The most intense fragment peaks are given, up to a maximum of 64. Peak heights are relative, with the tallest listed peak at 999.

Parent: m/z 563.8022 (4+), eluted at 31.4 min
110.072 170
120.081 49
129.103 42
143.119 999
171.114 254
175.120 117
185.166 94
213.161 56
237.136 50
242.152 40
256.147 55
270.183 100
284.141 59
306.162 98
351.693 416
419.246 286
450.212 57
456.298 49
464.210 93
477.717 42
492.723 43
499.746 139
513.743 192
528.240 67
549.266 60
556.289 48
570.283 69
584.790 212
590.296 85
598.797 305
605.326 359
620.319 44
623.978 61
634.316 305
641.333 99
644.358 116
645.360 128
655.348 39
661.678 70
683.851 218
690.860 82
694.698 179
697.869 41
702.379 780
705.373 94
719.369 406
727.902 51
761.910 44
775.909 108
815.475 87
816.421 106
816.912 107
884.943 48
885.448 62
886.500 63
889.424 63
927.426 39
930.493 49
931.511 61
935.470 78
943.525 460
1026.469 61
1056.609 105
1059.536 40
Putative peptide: GIVLTHGHEDHIGALPWLMR
Certainty: confident
Modifications: none | Molecular formula: C102H158N30O26S | Precursor mass error: +5.0 ppm | Bonds covered: 15 of 19 | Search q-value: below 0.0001 | Protein: Ribonuclease J (rnj, A0A4P6HYH5)
Fragment matches:
* 110.07 = Imm-H
* 143.12 = a2
* 171.11 = b2
* 175.12 = y1
* 185.17 = int. IV-CO
* 213.16 = int. IV
* 242.15 = int. IGA
* 256.15 = int. PW-CO
* 270.18 = b3
* 284.14 = int. PW
* 306.16 = y2
* 351.69 = y5²⁺
* 419.25 = y3
* 590.30 = y15³⁺
* 598.80 = b11²⁺
* 605.33 = y4
* 623.98 = y16³⁺
* 655.35 = b12²⁺
* 661.68 = y17³⁺
* 683.85 = b13²⁺
* 694.70 = y18³⁺
* 702.38 = y5
* 719.37 = b14²⁺
* 775.91 = b15²⁺
* 815.48 = y6
* 816.42 = y14²⁺
* 884.94 = y15²⁺
* 885.45 = y15²⁺ 13C
* 886.50 = y7
* 935.47 = y16²⁺
* 943.53 = y8
* 1056.61 = y9
* 1059.54 = b10

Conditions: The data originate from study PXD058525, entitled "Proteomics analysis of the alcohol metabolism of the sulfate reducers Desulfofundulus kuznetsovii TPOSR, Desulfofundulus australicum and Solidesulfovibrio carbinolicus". Cleavage enzyme: trypsin. Mass spectrometer Orbitrap Exploris 480, fragmentation HCD.